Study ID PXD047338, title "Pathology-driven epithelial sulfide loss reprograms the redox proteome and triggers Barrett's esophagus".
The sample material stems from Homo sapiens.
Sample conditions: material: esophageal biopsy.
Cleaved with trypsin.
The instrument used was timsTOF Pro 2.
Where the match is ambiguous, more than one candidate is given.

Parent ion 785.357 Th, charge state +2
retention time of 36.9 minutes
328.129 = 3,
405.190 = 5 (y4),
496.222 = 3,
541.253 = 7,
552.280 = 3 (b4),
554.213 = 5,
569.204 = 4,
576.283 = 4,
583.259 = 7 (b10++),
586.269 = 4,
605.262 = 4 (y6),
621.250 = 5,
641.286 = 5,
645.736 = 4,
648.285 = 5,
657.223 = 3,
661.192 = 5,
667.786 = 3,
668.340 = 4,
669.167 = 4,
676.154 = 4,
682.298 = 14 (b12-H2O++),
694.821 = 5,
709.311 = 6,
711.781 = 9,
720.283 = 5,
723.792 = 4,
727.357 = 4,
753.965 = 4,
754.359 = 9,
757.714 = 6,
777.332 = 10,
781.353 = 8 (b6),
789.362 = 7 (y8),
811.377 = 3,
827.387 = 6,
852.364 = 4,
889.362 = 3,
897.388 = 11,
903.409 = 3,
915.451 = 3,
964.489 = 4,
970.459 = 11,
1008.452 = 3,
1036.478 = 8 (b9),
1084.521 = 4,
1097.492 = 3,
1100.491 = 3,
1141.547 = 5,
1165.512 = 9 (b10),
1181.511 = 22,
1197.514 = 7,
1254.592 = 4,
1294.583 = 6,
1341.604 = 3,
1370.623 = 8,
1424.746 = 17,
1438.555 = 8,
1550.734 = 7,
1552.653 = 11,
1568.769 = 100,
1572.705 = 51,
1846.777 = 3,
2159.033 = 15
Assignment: IYM[Oxidation]KNDPSAESEGL
Probability: 90%
PTMs: oxidation on M3 | Chemical formula: C66H104N16O26S | Calculated monoisotopic mass: 1568.7028 Da | Bonds covered: 5 of 13 | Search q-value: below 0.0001 | Organism: Homo sapiens | Neutral mass: 1568.699 Da | Stretches of unproven order: I1-K4, N5-D6, P7-S8, S11-L14